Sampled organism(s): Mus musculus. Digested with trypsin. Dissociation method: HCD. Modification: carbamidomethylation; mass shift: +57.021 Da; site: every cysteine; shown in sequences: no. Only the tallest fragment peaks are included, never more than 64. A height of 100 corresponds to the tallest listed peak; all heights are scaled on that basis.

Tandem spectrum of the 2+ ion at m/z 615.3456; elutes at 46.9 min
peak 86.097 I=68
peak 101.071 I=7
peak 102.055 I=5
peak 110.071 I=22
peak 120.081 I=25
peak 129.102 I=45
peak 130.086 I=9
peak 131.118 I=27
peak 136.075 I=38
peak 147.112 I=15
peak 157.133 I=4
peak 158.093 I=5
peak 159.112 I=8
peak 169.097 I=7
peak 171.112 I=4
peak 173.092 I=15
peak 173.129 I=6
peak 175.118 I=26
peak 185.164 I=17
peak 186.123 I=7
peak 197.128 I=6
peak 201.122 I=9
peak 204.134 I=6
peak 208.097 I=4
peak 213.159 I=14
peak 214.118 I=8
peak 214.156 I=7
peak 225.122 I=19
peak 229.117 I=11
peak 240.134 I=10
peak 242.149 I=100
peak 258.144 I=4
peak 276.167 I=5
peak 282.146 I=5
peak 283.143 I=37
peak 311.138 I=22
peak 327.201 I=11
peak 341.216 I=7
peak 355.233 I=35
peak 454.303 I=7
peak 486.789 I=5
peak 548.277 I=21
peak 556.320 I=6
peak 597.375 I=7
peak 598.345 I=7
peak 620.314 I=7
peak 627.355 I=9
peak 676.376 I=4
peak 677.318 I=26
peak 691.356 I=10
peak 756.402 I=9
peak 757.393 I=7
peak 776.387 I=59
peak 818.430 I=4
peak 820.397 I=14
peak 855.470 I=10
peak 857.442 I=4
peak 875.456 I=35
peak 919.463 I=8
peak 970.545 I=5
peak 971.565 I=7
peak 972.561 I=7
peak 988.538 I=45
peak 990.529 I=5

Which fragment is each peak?
175.118 y(1) +R, 548.277 y(5), 677.318 y(6) +E, 776.387 y(7) +V, 875.456 y(8) +V, 988.538 y(9) +L, 242.149 b(2) +LQ, 355.233 b(3) +L, 454.303 b(4) +V, 158.093 y(1)-NH3, 857.442 y(8)-H2O, 225.122 b(2)-NH3, 214.156 a(2), 185.164 internal-LV-CO, 201.122 internal-VE-CO, 213.159 internal-LV, 229.117 internal-VE, 341.216 internal-QLV, 86.097 imm. L/I, 101.071 imm. Q, 102.055 imm. E

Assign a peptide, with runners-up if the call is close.
LQLVVESSAQR
ID confidence: confident, 99%

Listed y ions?
y1, y5, y6, y7, y8 and y9.

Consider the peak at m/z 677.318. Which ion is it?
The ion y(6) accounts for m/z 677.318: the last 6 residues (ESSAQR), charge 1+.